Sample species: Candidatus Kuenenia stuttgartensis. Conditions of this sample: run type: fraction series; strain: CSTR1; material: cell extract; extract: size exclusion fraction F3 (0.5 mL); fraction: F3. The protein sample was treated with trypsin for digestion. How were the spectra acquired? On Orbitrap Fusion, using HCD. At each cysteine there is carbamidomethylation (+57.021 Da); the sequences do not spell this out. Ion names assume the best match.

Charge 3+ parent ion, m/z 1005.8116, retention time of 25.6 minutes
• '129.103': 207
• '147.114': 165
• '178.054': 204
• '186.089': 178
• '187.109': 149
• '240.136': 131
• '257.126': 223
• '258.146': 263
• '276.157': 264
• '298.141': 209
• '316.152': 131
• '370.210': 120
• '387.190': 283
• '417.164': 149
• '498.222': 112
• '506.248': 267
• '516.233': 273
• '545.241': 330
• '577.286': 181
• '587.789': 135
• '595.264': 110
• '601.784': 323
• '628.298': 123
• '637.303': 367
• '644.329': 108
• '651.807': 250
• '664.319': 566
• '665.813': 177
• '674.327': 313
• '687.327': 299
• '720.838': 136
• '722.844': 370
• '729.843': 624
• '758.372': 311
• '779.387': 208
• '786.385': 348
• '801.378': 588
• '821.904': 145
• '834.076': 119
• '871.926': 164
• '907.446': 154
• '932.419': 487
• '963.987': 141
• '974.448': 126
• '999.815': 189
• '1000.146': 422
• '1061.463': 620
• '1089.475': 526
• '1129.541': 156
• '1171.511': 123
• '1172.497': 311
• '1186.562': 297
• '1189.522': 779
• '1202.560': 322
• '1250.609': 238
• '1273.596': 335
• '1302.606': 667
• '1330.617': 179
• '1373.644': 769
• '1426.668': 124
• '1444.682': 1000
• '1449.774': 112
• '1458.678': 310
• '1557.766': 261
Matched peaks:
mz,ion
1444.68,y13+
1189.52,y10+
1373.64,y12+
1302.61,y11+
729.84,b14++
1061.46,y9+
801.38,y7+
664.32,y6+
1089.48,b10+
932.42,y8+
1000.15,p-NH3+++
722.84,y13++
637.30,b12++
786.39,b15++
1273.60,b12+
545.24,b10++
601.78,b11++
1202.56,b11+
1172.50,y10-NH3+
758.37,b7+
1458.68,b14+
687.33,y12++
1186.56,y22++
387.19,b4+
516.23,b5+
506.25,y4+
276.16,y2+
258.15,y2-H2O+
1557.77,y14+
651.81,y11++
1250.61,y23++
257.13,int(AGQ)
298.14,b3-H2O+
779.39,y14++
129.10,y1-H2O+
999.82,p-H2O+++
577.29,y5+
1330.62,b13+
186.09,int(GQ)
665.81,b13++
147.11,y1+
871.93,y16++
1129.54,y21++
907.45,y17++
417.16,int(SEAE)
187.11,b2+
821.90,b16++
963.99,y18++
720.84,b14-H2O++
316.15,b3+
974.45,b9+
1426.67,y13-H2O+
628.30,b12-H2O++
1171.51,y10-H2O+
370.21,int(LAGQ)
498.22,b5-H2O+
595.26,y10++
644.33,b6+
Assignment: VSEAEKNSEDLAGQIAALQEMHSATEEK [confident, 99%]
Modified residues: none; Theoretical neutral mass: 3014.4139 Da; Matched intensity: 94%; Bonds covered: 24 of 27; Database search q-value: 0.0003; Protein match: Exonuclease SbcC (KsCSTR_07100, Q1PZM2); Protein's organism: Kuenenia stuttgartiensis